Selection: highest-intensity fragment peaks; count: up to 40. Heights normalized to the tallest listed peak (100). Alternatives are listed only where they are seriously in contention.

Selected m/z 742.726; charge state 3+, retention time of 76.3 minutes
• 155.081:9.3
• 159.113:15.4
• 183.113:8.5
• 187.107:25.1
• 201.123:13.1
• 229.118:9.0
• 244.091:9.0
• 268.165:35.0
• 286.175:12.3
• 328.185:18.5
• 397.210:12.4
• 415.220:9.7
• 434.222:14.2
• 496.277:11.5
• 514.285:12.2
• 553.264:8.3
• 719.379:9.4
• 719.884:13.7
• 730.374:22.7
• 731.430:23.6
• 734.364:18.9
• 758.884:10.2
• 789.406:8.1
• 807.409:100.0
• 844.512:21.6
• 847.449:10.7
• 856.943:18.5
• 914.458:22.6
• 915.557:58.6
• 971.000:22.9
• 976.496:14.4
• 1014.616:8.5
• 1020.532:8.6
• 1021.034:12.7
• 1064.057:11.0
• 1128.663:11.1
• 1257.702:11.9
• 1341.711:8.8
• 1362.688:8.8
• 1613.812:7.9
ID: VSVLDVPGPPGPIEISNVSAEK with a sodium ion in place of a proton (+21.982 Da) (unlocalised)
Reliability: 0.90
Precursor neutral mass: 2225.156 Da
Fragment assignments: 155.081 PG internal; 159.113 a2; 183.113 IS-H2O internal; 187.107 b2; 201.123 IS internal; 229.118 LD internal; 268.165 b3-H2O; 286.175 b3; 328.185 VLD internal; 415.220 y8-H2O^2; 434.222 y4; 496.277 b5-H2O; 514.285 b5; 730.374 y14^2; 734.364 y7; 758.884 y15^2; 807.409 y16^2; 847.449 y8; 856.943 y17^2; 914.458 y18^2; 971.000 y19^2; 1020.532 y20^2; 1021.034 y20^2+i; 1064.057 y21^2; 1362.688 y13; 1613.812 y16

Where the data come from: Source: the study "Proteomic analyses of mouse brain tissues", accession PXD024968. The sample is from Mus musculus. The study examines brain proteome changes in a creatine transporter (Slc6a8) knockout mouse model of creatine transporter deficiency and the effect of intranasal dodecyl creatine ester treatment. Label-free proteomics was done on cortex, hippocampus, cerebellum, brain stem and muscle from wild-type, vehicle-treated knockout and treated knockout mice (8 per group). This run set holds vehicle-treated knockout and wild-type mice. The peptides come from proteins digested with trypsin. Mass spectrometer: Q Exactive HF. Fragmentation method: HCD.